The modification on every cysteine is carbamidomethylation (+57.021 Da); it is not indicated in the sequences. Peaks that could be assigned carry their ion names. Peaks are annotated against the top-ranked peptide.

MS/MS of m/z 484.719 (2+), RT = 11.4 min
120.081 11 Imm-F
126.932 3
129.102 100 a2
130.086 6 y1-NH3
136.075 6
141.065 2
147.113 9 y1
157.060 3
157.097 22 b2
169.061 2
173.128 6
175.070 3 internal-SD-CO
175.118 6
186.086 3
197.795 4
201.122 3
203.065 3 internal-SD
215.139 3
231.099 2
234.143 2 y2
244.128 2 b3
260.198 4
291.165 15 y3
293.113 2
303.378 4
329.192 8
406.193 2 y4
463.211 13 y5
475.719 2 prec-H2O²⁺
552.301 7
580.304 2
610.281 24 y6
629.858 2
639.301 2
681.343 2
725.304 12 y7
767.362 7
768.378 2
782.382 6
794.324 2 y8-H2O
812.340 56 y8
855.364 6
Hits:
* GVSDFGDGSK, probability 0.99
Chemical formula: C40H61N11O17 | Explained intensity: 74% | Bonds covered: 8 of 9 | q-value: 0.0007 | Neutral mass: 967.423 Da | Order not fixed by the main ion series: G1-V2

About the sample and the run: For digestion, trypsin was used. Method used for fragmentation: HCD.